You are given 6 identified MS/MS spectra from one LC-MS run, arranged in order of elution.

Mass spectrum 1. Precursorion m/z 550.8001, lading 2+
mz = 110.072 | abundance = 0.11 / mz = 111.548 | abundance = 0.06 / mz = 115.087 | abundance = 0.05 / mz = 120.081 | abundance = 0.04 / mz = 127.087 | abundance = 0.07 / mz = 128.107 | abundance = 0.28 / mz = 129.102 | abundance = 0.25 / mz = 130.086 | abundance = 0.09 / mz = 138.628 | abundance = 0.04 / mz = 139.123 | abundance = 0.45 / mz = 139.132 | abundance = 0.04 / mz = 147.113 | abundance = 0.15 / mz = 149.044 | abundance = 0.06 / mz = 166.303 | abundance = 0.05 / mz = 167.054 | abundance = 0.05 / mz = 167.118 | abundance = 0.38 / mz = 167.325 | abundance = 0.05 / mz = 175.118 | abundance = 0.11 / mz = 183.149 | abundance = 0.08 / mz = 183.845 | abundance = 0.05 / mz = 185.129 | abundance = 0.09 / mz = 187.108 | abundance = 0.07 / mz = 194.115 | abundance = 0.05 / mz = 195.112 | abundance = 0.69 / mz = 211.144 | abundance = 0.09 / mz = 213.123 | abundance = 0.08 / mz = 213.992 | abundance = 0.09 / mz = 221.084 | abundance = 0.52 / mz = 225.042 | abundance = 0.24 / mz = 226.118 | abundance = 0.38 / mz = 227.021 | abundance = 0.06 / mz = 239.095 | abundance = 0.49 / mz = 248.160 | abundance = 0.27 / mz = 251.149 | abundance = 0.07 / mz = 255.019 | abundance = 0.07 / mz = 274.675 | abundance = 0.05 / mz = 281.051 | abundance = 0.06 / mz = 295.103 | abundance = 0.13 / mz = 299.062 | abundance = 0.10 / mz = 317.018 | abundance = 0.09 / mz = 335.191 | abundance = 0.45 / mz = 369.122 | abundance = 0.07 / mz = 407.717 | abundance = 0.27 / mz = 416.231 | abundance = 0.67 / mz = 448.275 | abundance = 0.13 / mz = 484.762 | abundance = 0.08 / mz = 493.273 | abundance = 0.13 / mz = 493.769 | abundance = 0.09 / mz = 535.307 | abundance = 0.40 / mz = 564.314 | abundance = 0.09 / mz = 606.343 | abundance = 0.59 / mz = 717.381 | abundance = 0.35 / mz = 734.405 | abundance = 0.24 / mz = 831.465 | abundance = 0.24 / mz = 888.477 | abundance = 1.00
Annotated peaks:
mz,ion
128.107,a1
129.102,y1-18
130.086,y1-17
147.113,y1
185.129,a2
195.112,b2-18
213.123,b2
226.118,int. PQ
248.160,y2
335.191,y3
407.717,y8-17^2+
416.231,y8^2+
448.275,y4
535.307,y5
606.343,y6
717.381,y7-17
734.405,y7
888.477,y9
Call: [Acetyl]-LGGPQASLSTK
Conf.: confident, 99%
Precursor mass error: -1.5 ppm
Protein match: Peroxisomal 2,4-dienoyl-CoA reductase [(3E)-enoyl-CoA-producing] (DECR2, Q9NUI1)

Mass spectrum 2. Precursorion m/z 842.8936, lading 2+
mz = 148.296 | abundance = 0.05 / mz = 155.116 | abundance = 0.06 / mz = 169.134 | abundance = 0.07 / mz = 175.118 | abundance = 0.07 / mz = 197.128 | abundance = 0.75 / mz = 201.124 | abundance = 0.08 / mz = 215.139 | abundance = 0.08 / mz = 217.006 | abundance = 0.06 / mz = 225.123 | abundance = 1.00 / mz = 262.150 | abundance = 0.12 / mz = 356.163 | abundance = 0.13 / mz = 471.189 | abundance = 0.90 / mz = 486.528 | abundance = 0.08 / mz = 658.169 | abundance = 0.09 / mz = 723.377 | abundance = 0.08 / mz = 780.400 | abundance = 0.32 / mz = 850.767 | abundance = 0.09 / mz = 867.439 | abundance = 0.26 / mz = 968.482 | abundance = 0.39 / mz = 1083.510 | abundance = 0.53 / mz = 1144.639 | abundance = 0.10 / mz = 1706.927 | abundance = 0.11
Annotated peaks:
mz,ion
175.118,y1
215.139,a2
225.123,b2-18
262.150,y2
356.163,b3-18
471.189,b4-18
723.377,y6
780.400,y7
867.439,y8
968.482,y9
1083.510,y10
Call: [Acetyl]-TVMDIDTSGTFNVSR
Conf.: confident, 99%
Precursor mass error: -2.8 ppm
Protein match: Peroxisomal 2,4-dienoyl-CoA reductase [(3E)-enoyl-CoA-producing] (DECR2, Q9NUI1)

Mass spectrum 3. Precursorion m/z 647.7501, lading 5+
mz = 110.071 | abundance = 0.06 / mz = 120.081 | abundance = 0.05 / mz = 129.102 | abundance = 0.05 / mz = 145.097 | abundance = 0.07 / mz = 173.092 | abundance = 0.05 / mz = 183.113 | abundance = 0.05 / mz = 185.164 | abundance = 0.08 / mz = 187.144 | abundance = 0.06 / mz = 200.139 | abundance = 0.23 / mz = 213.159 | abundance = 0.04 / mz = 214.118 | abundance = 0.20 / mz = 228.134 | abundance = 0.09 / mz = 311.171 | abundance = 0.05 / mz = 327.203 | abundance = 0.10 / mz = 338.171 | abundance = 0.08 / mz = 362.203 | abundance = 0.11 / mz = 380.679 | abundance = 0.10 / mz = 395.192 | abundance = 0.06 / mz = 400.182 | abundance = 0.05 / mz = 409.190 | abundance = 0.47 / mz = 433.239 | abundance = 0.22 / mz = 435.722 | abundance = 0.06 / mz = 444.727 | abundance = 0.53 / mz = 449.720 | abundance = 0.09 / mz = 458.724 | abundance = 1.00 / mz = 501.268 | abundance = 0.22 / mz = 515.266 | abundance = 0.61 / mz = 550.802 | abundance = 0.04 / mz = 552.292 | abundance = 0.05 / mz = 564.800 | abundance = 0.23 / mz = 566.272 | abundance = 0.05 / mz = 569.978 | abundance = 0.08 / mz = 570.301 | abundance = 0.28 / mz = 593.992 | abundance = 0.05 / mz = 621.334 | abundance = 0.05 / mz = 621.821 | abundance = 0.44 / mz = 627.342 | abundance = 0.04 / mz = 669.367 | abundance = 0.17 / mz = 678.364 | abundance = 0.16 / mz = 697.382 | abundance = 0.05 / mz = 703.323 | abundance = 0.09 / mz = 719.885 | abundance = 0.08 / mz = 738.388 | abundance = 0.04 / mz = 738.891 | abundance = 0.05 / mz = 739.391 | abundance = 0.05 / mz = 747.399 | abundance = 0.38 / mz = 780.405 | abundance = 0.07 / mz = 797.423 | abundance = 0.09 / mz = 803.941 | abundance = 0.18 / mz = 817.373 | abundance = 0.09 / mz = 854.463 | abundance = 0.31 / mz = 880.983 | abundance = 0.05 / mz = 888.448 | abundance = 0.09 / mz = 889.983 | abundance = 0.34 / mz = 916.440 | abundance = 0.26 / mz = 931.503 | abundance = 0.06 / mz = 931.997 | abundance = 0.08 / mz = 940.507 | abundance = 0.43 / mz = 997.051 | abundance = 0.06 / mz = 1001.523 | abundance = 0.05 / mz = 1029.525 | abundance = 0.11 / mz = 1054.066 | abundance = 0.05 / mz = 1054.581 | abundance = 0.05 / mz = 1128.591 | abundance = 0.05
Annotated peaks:
mz,ion
110.071,Imm-H
120.081,Imm-F
129.102,y1-18
173.092,y4-17^2+
185.164,int. VI-28
200.139,y2-18
213.159,int. VI
214.118,int. VN
228.134,int. NI
327.203,int. IVN
362.203,y4
380.679,b6^2+
400.182,b7-18^2+
409.190,b7^2+
433.239,y5
449.720,b8-18^2+
458.724,b8^2+
515.266,b9^2+
552.292,y6-18
564.800,b10^2+
566.272,b4
569.978,y17^3+
570.301,y6
621.821,b11^2+
627.342,y19^3+
669.367,y7
678.364,b12^2+
719.885,b13-18^2+
738.388,y15-18^2+
738.891,y15-17^2+
739.391,y15-17^2+ M+1
747.399,y15^2+
780.405,y8-17
797.423,y8
803.941,y16^2+
817.373,b7
854.463,y17^2+
880.983,y18-18^2+
888.448,a8
889.983,y18^2+
916.440,b8
931.503,y19-18^2+
931.997,y19-17^2+
940.507,y19^2+
997.051,y20^2+
1001.523,a9
1029.525,b9
1054.066,y21^2+
1128.591,b10
Call: FFRDHGGVIVNITATLGNRGQALQVHAGSAK
Conf.: confident, 99%
Precursor mass error: -0.9 ppm
Protein match: Peroxisomal 2,4-dienoyl-CoA reductase [(3E)-enoyl-CoA-producing] (DECR2, Q9NUI1)

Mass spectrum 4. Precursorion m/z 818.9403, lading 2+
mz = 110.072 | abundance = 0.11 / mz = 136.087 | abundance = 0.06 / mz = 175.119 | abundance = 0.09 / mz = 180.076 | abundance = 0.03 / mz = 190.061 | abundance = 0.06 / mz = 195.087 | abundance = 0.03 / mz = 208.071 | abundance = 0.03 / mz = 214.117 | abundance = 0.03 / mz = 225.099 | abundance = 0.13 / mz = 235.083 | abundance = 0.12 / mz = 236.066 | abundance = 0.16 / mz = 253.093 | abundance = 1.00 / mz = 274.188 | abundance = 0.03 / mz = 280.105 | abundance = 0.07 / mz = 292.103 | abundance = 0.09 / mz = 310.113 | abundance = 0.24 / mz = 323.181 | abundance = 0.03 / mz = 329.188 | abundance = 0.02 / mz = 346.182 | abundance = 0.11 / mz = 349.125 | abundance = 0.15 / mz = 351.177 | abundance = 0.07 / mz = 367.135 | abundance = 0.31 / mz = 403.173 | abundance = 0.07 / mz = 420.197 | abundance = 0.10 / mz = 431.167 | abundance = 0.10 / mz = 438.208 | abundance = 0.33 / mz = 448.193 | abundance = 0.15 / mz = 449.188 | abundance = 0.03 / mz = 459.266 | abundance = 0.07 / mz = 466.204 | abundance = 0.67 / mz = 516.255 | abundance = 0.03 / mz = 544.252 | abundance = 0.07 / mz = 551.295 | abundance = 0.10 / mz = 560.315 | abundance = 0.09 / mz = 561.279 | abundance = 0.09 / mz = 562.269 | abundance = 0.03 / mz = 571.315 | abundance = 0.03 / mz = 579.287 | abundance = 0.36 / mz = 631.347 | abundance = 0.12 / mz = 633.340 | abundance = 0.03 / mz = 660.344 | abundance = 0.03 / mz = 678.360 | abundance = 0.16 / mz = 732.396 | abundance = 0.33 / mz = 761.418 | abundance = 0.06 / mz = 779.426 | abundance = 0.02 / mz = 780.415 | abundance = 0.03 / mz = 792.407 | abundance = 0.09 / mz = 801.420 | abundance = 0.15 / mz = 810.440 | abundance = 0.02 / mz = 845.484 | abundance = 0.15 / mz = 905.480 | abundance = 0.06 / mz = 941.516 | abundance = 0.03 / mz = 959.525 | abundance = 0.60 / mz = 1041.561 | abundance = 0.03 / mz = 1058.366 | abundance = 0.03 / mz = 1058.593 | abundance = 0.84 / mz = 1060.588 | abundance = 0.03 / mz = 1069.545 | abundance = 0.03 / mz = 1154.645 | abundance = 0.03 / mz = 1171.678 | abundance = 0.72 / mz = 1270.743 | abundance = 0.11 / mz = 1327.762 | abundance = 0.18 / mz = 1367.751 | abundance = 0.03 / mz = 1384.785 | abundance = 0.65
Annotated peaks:
mz,ion
110.072,Imm-H
175.119,y1
195.087,int. HG
214.117,int. VN
225.099,a2
235.083,b2-18
253.093,b2
292.103,b3-18
310.113,b3
346.182,y3
349.125,b4-18
351.177,int. HGGV
367.135,b4
438.208,a5
448.193,b5-18
459.266,y4
466.204,b5
551.295,a6
560.315,y5
561.279,b6-18
579.287,b6
631.347,y6
660.344,b7-18
678.360,b7
732.396,y7
845.484,y8
905.480,b9
941.516,y9-18
959.525,y9
1041.561,y10-17
1058.593,y10
1154.645,y11-17
1171.678,y11
1270.743,y12
1327.762,y13
1367.751,y14-17
1384.785,y14
Call: DHGGVIVNITATLGNR
Conf.: confident, 99%
Precursor mass error: -2.0 ppm
Protein match: Peroxisomal 2,4-dienoyl-CoA reductase [(3E)-enoyl-CoA-producing] (DECR2, Q9NUI1)

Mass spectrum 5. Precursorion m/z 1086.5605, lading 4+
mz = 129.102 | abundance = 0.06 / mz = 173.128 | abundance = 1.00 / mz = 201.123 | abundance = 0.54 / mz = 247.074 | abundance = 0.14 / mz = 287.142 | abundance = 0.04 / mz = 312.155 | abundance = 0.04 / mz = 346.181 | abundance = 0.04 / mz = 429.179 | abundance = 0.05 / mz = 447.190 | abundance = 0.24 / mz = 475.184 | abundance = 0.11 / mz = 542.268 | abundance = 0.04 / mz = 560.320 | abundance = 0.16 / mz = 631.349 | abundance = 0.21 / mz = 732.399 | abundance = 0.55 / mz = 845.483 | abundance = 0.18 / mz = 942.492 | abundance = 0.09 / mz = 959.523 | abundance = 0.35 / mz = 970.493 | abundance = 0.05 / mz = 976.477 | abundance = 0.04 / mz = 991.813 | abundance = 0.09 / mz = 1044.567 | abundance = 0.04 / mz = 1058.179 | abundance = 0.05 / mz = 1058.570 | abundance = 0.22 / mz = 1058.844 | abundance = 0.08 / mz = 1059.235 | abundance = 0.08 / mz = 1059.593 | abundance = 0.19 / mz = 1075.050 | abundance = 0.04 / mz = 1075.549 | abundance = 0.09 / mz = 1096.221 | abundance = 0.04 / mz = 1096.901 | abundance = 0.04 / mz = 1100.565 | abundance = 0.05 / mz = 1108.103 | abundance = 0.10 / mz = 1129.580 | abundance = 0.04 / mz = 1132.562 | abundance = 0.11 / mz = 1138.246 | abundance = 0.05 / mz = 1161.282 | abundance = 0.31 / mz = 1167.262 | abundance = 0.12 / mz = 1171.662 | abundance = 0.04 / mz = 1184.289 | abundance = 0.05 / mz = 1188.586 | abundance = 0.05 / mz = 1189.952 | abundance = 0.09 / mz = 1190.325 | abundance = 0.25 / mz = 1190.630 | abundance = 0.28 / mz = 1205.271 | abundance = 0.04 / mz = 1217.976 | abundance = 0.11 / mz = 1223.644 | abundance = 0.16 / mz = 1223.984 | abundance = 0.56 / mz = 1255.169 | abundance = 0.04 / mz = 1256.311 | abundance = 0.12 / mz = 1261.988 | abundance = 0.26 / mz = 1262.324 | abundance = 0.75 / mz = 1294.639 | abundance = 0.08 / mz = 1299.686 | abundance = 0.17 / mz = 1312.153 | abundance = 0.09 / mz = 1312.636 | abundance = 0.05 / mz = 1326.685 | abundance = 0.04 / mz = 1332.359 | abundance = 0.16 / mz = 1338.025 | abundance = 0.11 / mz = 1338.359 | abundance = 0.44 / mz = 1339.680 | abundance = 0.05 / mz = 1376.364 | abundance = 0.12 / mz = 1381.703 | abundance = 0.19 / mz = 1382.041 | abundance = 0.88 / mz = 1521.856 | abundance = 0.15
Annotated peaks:
mz,ion
173.128,a2
201.123,b2
247.074,int. MD
346.181,y3
429.179,b4-18
447.190,b4
475.184,int. MDID
542.268,b5-18
560.320,y5
631.349,y6
732.399,y7
845.483,y8
942.492,y9-17
959.523,y9
1058.179,b28^3+
1059.235,y28^3+
1108.103,y20^2+
1171.662,y11
1189.952,y32^3+
1223.644,y33^3+
1223.984,y33^3+ M+1
1261.988,b34^3+
1262.324,b34^3+ M+1
1299.686,y35^3+
1338.025,y36^3+
1338.359,y36^3+ M+1
1381.703,y37^3+
1382.041,y37^3+ M+1
1521.856,y15
Call: TVMDIDTSGTFNVSRVLYEKFFRDHGGVIVNITATLGNR
Conf.: fairly confident, 90%
Precursor mass error: -0.9 ppm
Protein match: Peroxisomal 2,4-dienoyl-CoA reductase [(3E)-enoyl-CoA-producing] (DECR2, Q9NUI1)

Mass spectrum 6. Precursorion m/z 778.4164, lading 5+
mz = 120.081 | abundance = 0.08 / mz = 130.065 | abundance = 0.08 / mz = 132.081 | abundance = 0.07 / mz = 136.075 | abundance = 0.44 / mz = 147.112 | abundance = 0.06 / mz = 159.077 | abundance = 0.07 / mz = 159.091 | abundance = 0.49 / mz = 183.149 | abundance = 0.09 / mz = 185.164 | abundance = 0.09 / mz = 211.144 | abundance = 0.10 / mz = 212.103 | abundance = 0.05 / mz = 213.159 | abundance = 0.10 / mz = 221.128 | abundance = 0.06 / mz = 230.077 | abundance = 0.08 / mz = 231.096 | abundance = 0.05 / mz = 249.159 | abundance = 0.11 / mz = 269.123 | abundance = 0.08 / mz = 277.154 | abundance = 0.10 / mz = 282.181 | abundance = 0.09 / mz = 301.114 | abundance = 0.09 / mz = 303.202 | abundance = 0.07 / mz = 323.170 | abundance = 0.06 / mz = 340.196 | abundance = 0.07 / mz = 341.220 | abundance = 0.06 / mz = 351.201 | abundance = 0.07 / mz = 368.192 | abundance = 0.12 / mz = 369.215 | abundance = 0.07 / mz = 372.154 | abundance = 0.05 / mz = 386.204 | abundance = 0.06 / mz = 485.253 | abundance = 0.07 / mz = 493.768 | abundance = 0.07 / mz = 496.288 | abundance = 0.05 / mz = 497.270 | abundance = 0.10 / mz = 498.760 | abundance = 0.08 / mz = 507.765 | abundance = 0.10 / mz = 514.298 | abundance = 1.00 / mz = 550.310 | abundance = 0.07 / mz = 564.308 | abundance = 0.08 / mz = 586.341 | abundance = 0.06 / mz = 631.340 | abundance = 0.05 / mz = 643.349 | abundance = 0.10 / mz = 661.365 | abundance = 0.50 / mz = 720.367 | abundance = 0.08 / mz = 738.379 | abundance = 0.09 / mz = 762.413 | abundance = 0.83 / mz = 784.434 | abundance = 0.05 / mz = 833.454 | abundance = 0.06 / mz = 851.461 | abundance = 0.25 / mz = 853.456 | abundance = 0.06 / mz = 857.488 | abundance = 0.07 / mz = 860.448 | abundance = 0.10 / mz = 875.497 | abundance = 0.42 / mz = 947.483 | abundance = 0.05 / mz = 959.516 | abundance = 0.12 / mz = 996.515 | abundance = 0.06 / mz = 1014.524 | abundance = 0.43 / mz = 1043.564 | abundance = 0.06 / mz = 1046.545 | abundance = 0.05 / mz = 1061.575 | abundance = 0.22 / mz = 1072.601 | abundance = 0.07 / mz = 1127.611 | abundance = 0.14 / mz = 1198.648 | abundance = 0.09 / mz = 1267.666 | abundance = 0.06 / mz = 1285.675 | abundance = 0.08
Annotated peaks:
mz,ion
120.081,Imm-F
136.075,Imm-Y
147.112,y1
159.077,int. AS
159.091,Imm-W
183.149,int. PL-28
185.164,int. VL-28
211.144,int. PL
212.103,int. PN
213.159,int. VL
230.077,int. DGG
231.096,b2
249.159,int. LY-28
269.123,int. PNG
277.154,int. LY
282.181,int. PLA
301.114,int. ADGG
303.202,y3
341.220,int. GAVL
368.192,int. PNGV
369.215,int. LASP
497.270,y5-17
498.760,b9-18^2+
507.765,b9^2+
514.298,y5
564.308,b10^2+
631.340,int. PLASYV
643.349,b12^2+
661.365,y6
720.367,b7-18
738.379,b7
762.413,y7
833.454,b8-18
851.461,b8
857.488,y8-18
875.497,y8
996.515,b9-18
1014.524,b9
1043.564,y9-18
1061.575,y9
1127.611,b10
1198.648,b11
1267.666,b12-18
1285.675,b12
Call: TEIAHSVLYLASPLASYVTGAVLVADGGAWLTFPNGVK
Conf.: fairly confident, 90%
Precursor mass error: -1.4 ppm
Protein match: Peroxisomal 2,4-dienoyl-CoA reductase [(3E)-enoyl-CoA-producing] (DECR2, Q9NUI1)

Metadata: The sample originates from Homo sapiens. Proteins were proteolysed with trypsin. Ions fragmented via HCD.